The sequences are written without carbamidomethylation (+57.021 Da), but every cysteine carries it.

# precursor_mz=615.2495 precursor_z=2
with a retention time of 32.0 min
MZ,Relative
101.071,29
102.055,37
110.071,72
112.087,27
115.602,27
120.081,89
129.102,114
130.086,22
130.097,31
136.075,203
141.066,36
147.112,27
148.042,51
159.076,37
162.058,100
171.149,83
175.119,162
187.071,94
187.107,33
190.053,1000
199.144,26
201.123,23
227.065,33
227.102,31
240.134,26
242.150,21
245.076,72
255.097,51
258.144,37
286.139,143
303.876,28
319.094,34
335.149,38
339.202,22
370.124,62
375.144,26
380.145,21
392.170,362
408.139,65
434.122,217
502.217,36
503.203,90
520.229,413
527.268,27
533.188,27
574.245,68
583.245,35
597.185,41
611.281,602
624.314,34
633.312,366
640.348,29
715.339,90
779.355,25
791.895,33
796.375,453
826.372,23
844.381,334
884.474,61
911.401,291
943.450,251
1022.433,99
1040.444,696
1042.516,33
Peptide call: (ac)-M(ox)EDYLQGCR - high, 99%
Theoretical neutral mass: 1228.4853 Da; Matched intensity: 65%; Bond coverage: 8 of 8; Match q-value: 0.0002; Source protein: Exopolyphosphatase PRUNE1 (PRUNE1, Q86TP1); Location: 1-9; Species: Homo sapiens; Precursor neutral mass: 1228.484 Da
Ions assigned:
- 101.071: immonium Q
- 102.055: immonium E
- 112.087: immonium R-17
- 136.075: immonium Y
- 162.058: a(1)
- 175.119: y(1)
- 190.053: b(1)
- 227.065: internal ED-18
- 242.150: internal LQ
- 245.076: internal ED
- 255.097: b(2)-64
- 319.094: b(2)
- 335.149: y(2)
- 370.124: b(3)-64
- 375.144: y(3)-17
- 392.170: y(3)
- 408.139: internal EDY
- 434.122: b(3)
- 502.217: y(4)-18
- 503.203: y(4)-17
- 520.229: y(4)
- 533.188: b(4)-64
- 597.185: b(4)
- 633.312: y(5)
- 779.355: y(6)-17
- 796.375: y(6)
- 911.401: y(7)
- 1022.433: y(8)-18
- 1040.444: y(8)

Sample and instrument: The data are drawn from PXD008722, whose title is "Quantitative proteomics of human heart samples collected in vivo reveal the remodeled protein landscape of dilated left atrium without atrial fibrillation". Sample from Homo sapiens. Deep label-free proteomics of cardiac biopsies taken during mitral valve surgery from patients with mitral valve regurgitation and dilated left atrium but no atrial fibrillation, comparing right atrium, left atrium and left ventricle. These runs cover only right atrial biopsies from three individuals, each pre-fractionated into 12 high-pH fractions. Sample details: material: right atrium biopsy; clinical group: mitral valve regurgitation; fraction: 1. Protein cleavage by trypsin. MS2 spectra: HCD, acquired on Q Exactive.